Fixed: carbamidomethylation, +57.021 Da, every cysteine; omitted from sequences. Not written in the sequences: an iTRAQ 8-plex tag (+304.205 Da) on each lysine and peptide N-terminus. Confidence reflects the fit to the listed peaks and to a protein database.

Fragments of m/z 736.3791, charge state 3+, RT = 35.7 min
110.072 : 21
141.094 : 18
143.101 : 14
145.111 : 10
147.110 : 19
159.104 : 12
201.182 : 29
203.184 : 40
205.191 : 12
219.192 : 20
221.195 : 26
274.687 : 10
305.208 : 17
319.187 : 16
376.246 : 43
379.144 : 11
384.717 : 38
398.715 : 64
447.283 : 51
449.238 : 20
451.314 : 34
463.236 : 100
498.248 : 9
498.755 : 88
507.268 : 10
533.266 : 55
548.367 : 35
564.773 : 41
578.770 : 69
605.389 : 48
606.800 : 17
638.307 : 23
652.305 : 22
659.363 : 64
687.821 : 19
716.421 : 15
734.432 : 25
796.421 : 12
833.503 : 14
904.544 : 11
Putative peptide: AAPDHEACFAVEGPK (confident, 99%)
Elemental formula: C83[13C]14H151N25[15N]2O29S; Precursor mass error: -6.7 ppm; Share of listed intensity explained: 63%; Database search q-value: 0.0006
Identified fragments: 110.072: imm. H, 274.687: y2^2, 376.246: b1, 379.144: int. ACF, 398.715: b5^2, 447.283: b2, 451.314: y1, 463.236: b6^2, 498.755: b7^2, 548.367: y2, 578.770: b8^2, 605.389: y3, 652.305: b9^2, 659.363: b4, 687.821: b10^2, 716.421: y4-18, 734.432: y4, 796.421: b5, 833.503: y5, 904.544: y6

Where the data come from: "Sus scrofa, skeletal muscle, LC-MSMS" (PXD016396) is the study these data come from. The analysed material came from Sus scrofa domesticus. Conditions of this sample: run type: fraction series; strain: Duroc x Landrace x Large White crossbred; material: longissimus dorsi skeletal muscle; multiplexed diets: control (1.31% lysine), lysine deficiency (0.83% lysine), lysine rescue, pooled reference; fraction: 8. Protease used: trypsin. Instrument = Orbitrap Fusion; fragmentation = HCD.